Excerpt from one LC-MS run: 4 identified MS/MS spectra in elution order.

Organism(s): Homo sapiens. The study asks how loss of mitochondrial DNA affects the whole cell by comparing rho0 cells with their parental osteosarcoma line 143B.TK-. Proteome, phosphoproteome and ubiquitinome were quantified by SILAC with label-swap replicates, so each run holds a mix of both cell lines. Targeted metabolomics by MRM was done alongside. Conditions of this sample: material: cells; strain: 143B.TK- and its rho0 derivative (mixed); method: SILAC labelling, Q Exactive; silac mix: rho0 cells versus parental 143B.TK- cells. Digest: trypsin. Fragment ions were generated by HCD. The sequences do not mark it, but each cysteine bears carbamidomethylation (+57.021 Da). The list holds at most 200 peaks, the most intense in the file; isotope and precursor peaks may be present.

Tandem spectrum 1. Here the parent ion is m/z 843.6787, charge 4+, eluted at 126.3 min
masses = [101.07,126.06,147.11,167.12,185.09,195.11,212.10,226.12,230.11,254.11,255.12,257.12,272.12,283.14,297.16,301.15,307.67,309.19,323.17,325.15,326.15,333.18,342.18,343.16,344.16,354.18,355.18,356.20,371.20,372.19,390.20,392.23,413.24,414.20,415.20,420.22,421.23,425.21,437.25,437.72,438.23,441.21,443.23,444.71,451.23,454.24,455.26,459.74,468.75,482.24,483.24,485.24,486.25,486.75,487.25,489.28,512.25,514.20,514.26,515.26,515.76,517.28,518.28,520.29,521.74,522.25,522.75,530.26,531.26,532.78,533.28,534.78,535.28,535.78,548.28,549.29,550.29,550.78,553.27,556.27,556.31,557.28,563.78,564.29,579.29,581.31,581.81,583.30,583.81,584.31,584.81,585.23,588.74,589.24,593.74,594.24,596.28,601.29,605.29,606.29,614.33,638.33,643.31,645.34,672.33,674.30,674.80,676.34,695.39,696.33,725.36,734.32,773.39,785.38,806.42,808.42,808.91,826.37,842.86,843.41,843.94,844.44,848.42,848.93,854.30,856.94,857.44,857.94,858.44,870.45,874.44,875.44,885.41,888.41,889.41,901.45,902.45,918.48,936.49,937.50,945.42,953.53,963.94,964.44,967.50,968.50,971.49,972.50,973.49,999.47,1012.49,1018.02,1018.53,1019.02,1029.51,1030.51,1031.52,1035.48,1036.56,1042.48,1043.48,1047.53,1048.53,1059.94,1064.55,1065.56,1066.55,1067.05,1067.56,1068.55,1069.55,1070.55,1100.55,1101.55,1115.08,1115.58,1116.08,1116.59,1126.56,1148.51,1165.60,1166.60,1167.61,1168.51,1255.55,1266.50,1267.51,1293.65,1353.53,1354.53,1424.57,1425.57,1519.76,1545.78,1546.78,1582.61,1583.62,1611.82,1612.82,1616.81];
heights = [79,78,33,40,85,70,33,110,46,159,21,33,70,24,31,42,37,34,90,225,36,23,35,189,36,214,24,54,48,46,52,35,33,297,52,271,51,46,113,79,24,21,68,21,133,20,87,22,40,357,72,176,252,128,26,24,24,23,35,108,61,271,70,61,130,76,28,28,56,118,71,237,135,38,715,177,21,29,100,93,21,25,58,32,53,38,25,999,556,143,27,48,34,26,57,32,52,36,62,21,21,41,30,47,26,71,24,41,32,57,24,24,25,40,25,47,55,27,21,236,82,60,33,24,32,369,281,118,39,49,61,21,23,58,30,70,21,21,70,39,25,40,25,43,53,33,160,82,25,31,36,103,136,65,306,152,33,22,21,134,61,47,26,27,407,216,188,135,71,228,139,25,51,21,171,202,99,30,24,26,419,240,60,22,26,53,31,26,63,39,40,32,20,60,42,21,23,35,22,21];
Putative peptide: [+43.0058]-APQQQPPPQQPPPPQPPPQQPPPPPSYSPAR - fairly confident, 90%
Mods: carbamylation on the N-terminus
Monoisotopic mass: 3370.6847 Da
Precursor mass error: +0.3 ppm
Intensity explained: 51%
Observed mass: 3370.686 Da
Annotated peaks:
m/z 297.16: y5^2
m/z 874.44: y8 +PPS
m/z 437.72: y8^2
m/z 971.49: y9 +P
m/z 486.25: y9^2
m/z 1068.55: y10 +P
m/z 534.78: y10^2
m/z 1165.60: y11 +P
m/z 583.30: y11^2
m/z 1293.65: y12 +Q
m/z 808.42: y15^2 +PPQ
m/z 856.94: y16^2 +P
m/z 1018.02: y19^2 +PPQ
m/z 1115.08: y21^2 +PP
m/z 212.10: b2 +[+43.0058]-AP
m/z 596.28: b5 +QQQ
m/z 638.33: y12-18^2
m/z 848.42: y16-17^2
m/z 323.17: int. QPP
m/z 354.18: int. PQQ
m/z 420.22: int. QPPP
m/z 451.23: int. QQPP
m/z 482.24: int. PQQQ
m/z 517.28: int. PPPPQ
m/z 548.28: int. PPPQQ
m/z 579.29: int. PQQQP
m/z 614.33: int. PPPPQP
m/z 645.34: int. PPPQQP
m/z 676.34: int. PQQQPP
m/z 101.07: immonium Q
m/z 355.18: int. PQQ 13C
m/z 421.23: int. QPPP 13C
m/z 438.23: y8^2 13C
m/z 483.24: int. PQQQ 13C
m/z 486.75: y9^2 13C
m/z 487.25: y9^2 13C2
m/z 518.28: int. PPPPQ 13C
m/z 535.28: y10^2 13C
m/z 535.78: y10^2 13C2
m/z 549.29: int. PPPQQ 13C
m/z 550.29: int. PPPQQ 13C2
m/z 583.81: y11^2 13C
m/z 584.31: y11^2 13C2
m/z 584.81: y11^2 13C3
m/z 808.91: y15^2 13C
m/z 848.93: y16-17^2 13C
m/z 857.44: y16^2 13C
m/z 857.94: y16^2 13C2
m/z 858.44: y16^2 13C3
m/z 875.44: y8 13C
m/z 972.50: y9 13C
m/z 973.49: y9 13C2
m/z 1018.53: y19^2 13C
m/z 1019.02: y19^2 13C2
m/z 1069.55: y10 13C
m/z 1070.55: y10 13C2
m/z 1115.58: y21^2 13C
m/z 1116.08: y21^2 13C2
m/z 1116.59: y21^2 13C3
m/z 1166.60: y11 13C
m/z 1167.61: y11 13C2

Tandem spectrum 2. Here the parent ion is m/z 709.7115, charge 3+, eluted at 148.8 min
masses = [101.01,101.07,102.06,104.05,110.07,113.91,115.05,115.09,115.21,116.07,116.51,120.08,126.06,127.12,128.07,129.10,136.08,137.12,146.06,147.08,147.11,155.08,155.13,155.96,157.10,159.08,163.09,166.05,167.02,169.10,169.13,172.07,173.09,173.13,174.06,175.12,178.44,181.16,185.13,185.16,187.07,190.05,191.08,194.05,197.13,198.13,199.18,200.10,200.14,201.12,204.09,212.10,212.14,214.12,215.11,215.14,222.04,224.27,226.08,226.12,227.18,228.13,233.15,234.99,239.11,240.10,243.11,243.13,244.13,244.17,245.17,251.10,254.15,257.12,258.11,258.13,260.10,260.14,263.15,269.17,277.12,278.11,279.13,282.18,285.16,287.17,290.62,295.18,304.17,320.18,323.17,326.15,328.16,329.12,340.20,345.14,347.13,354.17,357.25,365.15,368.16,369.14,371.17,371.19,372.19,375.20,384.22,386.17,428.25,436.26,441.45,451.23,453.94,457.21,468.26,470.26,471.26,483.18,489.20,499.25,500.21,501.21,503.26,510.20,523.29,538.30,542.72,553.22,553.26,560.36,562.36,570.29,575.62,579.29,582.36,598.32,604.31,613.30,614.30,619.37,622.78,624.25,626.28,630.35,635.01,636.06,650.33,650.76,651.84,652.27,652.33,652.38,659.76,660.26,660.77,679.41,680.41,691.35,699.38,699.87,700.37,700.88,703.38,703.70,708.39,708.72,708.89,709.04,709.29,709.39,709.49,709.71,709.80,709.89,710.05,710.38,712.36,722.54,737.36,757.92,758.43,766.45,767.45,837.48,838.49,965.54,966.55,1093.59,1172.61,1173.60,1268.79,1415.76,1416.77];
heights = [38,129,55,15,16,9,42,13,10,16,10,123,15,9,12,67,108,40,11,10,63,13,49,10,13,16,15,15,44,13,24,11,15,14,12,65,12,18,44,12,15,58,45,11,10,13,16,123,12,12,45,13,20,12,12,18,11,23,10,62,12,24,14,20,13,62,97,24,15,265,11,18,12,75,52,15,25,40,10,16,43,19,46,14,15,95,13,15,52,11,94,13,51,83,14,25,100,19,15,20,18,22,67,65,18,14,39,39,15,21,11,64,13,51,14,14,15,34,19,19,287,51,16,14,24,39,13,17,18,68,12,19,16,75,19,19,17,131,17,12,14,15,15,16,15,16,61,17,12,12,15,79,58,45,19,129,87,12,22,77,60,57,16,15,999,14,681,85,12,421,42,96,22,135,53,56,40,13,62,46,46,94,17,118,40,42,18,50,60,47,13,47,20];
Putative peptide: [+43.0058]-AQQELVPPQQQASPPQLPK - confident, 99%
Mods: carbamylation on the N-terminus
Monoisotopic mass: 2126.1120 Da
Precursor mass error: +0.3 ppm
Intensity explained: 35%
Observed mass: 2126.113 Da
Annotated peaks:
m/z 147.11: y1 +K
m/z 244.17: y2 +P
m/z 357.25: y3 +L
m/z 582.36: y5 +PQ
m/z 679.41: y6 +P
m/z 766.45: y7 +S
m/z 837.48: y8 +A
m/z 965.54: y9 +Q
m/z 1093.59: y10 +Q
m/z 1415.76: y13 +PPQ
m/z 757.92: y14^2 +V
m/z 115.05: b1 +[+43.0058]-A
m/z 243.11: b2 +Q
m/z 371.17: b3 +Q
m/z 500.21: b4 +E
m/z 613.30: b5 +L
m/z 712.36: b6 +V
m/z 129.10: y1-18
m/z 538.30: y10-18^2
m/z 699.38: y13-18^2
m/z 699.87: y13-17^2
m/z 226.08: b2-17
m/z 483.18: b4-17
m/z 215.11: a2
m/z 709.71: prec^3
m/z 323.17: int. PPQ
m/z 328.16: int. QQA
m/z 368.16: int. QQE-18
m/z 371.19: int. QEL
m/z 386.17: int. QQE
m/z 436.26: int. PPQL
m/z 451.23: int. PPQQ
m/z 470.26: int. QELV
m/z 499.25: int. QQEL
m/z 579.29: int. PPQQQ
m/z 650.33: int. PPQQQA
m/z 101.07: immonium Q
m/z 102.06: immonium E
m/z 245.17: y2 13C
m/z 501.21: b4 13C
m/z 614.30: b5 13C
m/z 680.41: y6 13C
m/z 700.37: y13-17^2 13C
m/z 700.88: y13-17^2 13C2
m/z 710.05: prec^3 13C
m/z 710.38: prec^3 13C2
m/z 758.43: y14^2 13C
m/z 767.45: y7 13C
m/z 838.49: y8 13C
m/z 966.55: y9 13C
m/z 1416.77: y13 13C

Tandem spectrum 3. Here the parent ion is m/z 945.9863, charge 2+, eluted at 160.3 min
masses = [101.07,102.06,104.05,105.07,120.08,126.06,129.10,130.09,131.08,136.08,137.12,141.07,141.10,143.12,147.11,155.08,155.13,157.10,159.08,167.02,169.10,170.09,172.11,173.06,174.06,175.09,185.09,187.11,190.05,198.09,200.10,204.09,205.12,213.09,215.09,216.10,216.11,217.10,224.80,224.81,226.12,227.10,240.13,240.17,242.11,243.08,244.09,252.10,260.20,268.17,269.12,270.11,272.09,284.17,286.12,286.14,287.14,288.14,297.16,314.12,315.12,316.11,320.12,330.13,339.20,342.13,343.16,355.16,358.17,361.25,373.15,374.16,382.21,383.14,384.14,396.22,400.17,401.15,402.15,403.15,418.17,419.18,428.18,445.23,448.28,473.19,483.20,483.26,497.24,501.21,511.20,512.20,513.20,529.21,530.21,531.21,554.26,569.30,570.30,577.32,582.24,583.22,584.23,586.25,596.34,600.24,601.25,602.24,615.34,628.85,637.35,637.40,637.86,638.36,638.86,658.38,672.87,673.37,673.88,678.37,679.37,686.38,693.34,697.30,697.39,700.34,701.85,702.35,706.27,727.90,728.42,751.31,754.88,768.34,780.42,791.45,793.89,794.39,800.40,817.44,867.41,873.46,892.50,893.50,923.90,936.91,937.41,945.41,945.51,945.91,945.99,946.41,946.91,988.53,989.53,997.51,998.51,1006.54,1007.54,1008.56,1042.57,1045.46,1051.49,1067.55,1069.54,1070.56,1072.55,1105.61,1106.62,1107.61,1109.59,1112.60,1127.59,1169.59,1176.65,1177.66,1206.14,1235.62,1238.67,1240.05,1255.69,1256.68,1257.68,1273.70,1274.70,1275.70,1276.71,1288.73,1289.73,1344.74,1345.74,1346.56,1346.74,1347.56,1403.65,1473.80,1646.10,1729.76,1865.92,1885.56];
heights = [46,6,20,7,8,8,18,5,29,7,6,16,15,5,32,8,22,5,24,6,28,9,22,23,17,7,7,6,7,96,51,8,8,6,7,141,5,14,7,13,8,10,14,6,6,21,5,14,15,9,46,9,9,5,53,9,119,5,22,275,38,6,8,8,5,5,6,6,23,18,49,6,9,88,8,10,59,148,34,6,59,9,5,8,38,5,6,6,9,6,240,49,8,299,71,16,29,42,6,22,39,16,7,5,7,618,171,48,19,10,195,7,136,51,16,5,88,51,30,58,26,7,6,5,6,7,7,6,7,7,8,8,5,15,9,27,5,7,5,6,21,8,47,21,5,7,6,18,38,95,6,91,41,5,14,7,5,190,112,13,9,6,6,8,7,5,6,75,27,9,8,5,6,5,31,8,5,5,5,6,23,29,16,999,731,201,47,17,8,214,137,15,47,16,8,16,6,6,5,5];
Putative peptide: QMASQAPAVNTLTESTLK picked at isotope +1 - fairly confident, 90%
Mods: none
Monoisotopic mass: 1888.9564 Da
Intensity explained: 79%
Observed mass: 1889.958 Da (M+1 peak)
Annotated peaks:
m/z 147.11: y1 +K
m/z 260.20: y2 +L
m/z 361.25: y3 +T
m/z 448.28: y4 +S
m/z 577.32: y5 +E
m/z 678.37: y6 +T
m/z 791.45: y7 +L
m/z 892.50: y8 +T
m/z 1006.54: y9 +N
m/z 1105.61: y10 +V
m/z 1176.65: y11 +A
m/z 1273.70: y12 +P
m/z 637.35: y12^2
m/z 1344.74: y13 +A
m/z 672.87: y13^2
m/z 780.42: y15^2 +SQ
m/z 418.17: b4
m/z 129.10: y1-18
m/z 130.09: y1-17
m/z 988.53: y9-18
m/z 1255.69: y12-18
m/z 1256.68: y12-17
m/z 727.90: y14-18^2
m/z 243.08: b2-17
m/z 314.12: b3-17
m/z 400.17: b4-18
m/z 401.15: b4-17
m/z 529.21: b5-17
m/z 600.24: b6-17
m/z 697.30: b7-17
m/z 768.34: b8-17
m/z 867.41: b9-17
m/z 101.07: a1
m/z 131.08: int. AS-28
m/z 141.07: int. AS-18
m/z 141.10: int. AP-28
m/z 159.08: int. AS
m/z 169.10: int. AP
m/z 172.11: int. QA-28
m/z 198.09: int. SQ-18
m/z 200.10: int. QA
m/z 216.10: int. SQ
m/z 240.13: int. APA
m/z 268.17: int. PAV
m/z 269.12: int. ASQ-18
m/z 287.14: int. ASQ
m/z 297.16: int. QAP
m/z 339.20: int. APAV
m/z 358.17: int. ASQA
m/z 382.21: int. PAVN
m/z 419.18: int. TEST
m/z 445.23: int. TLTE
m/z 483.26: int. PAVNT
m/z 596.34: int. PAVNTL
m/z 102.06: immonium E
m/z 104.05: immonium M
m/z 217.10: int. SQ 13C
m/z 288.14: int. ASQ 13C
m/z 315.12: b3-17 13C
m/z 402.15: b4-17 13C
m/z 530.21: b5-17 13C
m/z 531.21: b5-17 13C2
m/z 601.25: b6-17 13C
m/z 637.86: y12^2 13C
m/z 638.36: y12^2 13C2
m/z 638.86: y12^2 13C3
m/z 673.37: y13^2 13C
m/z 673.88: y13^2 13C2
m/z 679.37: y6 13C
m/z 893.50: y8 13C
m/z 989.53: y9-18 13C
m/z 1007.54: y9 13C
m/z 1008.56: y9 13C2
m/z 1106.62: y10 13C
m/z 1107.61: y10 13C2
m/z 1177.66: y11 13C
m/z 1257.68: y12-17 13C
m/z 1274.70: y12 13C
m/z 1275.70: y12 13C2
m/z 1276.71: y12 13C3
m/z 1345.74: y13 13C
m/z 1346.74: y13 13C2

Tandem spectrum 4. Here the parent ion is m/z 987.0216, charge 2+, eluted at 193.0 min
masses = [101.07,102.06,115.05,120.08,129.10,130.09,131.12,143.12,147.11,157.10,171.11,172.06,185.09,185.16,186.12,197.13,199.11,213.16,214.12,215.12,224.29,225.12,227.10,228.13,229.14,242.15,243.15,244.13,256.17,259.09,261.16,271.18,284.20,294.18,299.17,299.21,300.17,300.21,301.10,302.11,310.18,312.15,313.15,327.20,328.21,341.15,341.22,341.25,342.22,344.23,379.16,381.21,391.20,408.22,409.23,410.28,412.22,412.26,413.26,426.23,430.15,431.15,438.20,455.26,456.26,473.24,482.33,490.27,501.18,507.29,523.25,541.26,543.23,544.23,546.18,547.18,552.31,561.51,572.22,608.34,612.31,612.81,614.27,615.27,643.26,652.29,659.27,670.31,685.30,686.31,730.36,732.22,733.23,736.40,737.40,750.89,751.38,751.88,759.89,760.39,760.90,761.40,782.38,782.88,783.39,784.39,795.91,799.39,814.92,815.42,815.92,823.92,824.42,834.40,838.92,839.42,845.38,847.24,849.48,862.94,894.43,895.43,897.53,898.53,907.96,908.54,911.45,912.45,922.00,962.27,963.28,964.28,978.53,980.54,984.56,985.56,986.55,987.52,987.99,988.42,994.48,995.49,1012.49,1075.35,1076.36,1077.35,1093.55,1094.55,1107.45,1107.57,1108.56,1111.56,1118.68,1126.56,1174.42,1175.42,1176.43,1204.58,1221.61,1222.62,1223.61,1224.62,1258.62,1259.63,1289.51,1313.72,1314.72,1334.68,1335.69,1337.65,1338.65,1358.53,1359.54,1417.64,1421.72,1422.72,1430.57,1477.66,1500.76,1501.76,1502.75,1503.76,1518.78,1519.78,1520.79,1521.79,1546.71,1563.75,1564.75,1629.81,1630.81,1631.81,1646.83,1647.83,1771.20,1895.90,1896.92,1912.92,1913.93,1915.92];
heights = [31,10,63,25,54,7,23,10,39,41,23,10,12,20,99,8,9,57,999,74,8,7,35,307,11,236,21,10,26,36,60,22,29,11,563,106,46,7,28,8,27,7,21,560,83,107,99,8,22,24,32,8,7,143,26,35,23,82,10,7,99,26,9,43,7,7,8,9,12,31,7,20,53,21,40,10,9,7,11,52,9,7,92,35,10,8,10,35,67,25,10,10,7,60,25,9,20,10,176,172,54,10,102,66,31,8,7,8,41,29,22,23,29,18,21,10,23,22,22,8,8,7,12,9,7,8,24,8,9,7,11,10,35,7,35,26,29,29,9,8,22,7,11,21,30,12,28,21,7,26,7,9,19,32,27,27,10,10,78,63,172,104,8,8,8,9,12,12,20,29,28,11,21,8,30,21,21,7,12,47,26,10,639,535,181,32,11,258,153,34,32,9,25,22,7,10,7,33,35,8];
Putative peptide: [+43.0058]-AVLQPSINEEIQTVFNK - confident, 99%
Mods: carbamylation on the N-terminus
Monoisotopic mass: 1972.0266 Da
Precursor mass error: +1.1 ppm
Intensity explained: 62%
Observed mass: 1972.029 Da
Annotated peaks:
m/z 147.11: y1 +K
m/z 261.16: y2 +N
m/z 408.22: y3 +F
m/z 507.29: y4 +V
m/z 608.34: y5 +T
m/z 736.40: y6 +Q
m/z 849.48: y7 +I
m/z 978.53: y8 +E
m/z 1107.57: y9 +E
m/z 1221.61: y10 +N
m/z 1421.72: y12 +SI
m/z 1518.78: y13 +P
m/z 759.89: y13^2
m/z 1646.83: y14 +Q
m/z 823.92: y14^2
m/z 115.05: b1 +[+43.0058]-A
m/z 214.12: b2 +V
m/z 327.20: b3 +L
m/z 455.26: b4 +Q
m/z 552.31: b5 +P
m/z 129.10: y1-18
m/z 130.09: y1-17
m/z 244.13: y2-17
m/z 391.20: y3-17
m/z 490.27: y4-17
m/z 1204.58: y10-17
m/z 1500.76: y13-18
m/z 1501.76: y13-17
m/z 750.89: y13-18^2
m/z 751.38: y13-17^2
m/z 1629.81: y14-17
m/z 814.92: y14-18^2
m/z 186.12: a2
m/z 299.21: a3
m/z 157.10: int. PS-28
m/z 185.09: int. PS
m/z 185.16: int. VL-28
m/z 213.16: int. VL
m/z 228.13: int. IN
m/z 242.15: int. LQ
m/z 259.09: int. EE
m/z 313.15: int. QPS
m/z 341.22: int. VLQ
m/z 412.22: int. PSIN
m/z 426.23: int. LQPS
m/z 541.26: int. PSINE
m/z 670.31: int. PSINEE
m/z 101.07: immonium Q
m/z 102.06: immonium E
m/z 120.08: immonium F
m/z 215.12: b2 13C
m/z 229.14: int. IN 13C
m/z 243.15: int. LQ 13C
m/z 300.21: a3 13C
m/z 328.21: b3 13C
m/z 342.22: int. VLQ 13C
m/z 409.23: y3 13C
m/z 456.26: b4 13C
m/z 737.40: y6 13C
m/z 751.88: y13-17^2 13C
m/z 760.39: y13^2 13C
m/z 760.90: y13^2 13C2
m/z 761.40: y13^2 13C3
m/z 815.42: y14-18^2 13C
m/z 815.92: y14-18^2 13C2
m/z 824.42: y14^2 13C
m/z 1108.56: y9 13C
m/z 1222.62: y10 13C
m/z 1422.72: y12 13C
m/z 1519.78: y13 13C
m/z 1520.79: y13 13C2
m/z 1521.79: y13 13C3
m/z 1630.81: y14-17 13C
m/z 1631.81: y14-17 13C2
m/z 1647.83: y14 13C